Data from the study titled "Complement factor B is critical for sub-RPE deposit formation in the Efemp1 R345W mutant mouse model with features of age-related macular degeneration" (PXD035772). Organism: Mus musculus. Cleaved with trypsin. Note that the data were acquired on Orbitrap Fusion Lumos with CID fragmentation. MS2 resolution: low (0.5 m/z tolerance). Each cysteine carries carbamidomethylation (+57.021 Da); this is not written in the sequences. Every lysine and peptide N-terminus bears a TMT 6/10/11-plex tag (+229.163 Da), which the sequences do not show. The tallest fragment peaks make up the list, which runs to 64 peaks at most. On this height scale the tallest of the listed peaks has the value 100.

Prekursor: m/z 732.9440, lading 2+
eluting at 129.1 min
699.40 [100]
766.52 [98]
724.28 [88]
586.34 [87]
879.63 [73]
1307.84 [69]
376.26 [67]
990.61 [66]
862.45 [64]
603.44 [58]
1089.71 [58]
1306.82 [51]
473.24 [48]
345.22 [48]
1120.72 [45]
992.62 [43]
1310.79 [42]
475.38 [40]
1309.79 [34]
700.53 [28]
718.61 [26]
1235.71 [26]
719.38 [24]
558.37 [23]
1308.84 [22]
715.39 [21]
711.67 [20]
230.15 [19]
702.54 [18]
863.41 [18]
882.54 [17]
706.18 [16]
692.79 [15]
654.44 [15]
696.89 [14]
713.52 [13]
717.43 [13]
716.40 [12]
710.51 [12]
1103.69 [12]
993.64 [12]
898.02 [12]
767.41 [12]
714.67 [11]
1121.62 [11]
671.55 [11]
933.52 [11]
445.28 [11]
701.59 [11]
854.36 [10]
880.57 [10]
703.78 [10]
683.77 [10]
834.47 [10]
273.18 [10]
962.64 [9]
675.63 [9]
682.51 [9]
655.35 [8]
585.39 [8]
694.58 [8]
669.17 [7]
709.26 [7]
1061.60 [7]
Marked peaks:
345.22	b1
376.26	y1
445.28	a2
473.24	b2
475.38	y2
558.37	a3
585.39	y3-H2O
586.34	b3
603.44	y3
682.51	b4-NH3
699.40	b4
700.53	b4 M+1
724.28	prec-H2O^2+
766.52	y4
767.41	y4 M+1
834.47	a5
862.45	b5
863.41	b5 M+1
879.63	y5
880.57	y5 M+1
990.61	b6
992.62	y6
993.64	y6 M+1
1061.60	a7
1089.71	b7
1103.69	y7-NH3
1120.72	y7
1121.62	y7 M+1
Candidate: DQLLYQVK
Match confidence: 0.99
Mods: only the fixed ones; Formula: C62[13C]8H115N13[15N]2O18; Theoretical neutral mass: 1463.8754 Da; Share of listed intensity explained: 64%; Bond coverage: 7 of 7; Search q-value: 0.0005; Organism: Mus musculus; Precursor neutral mass: 1463.873 Da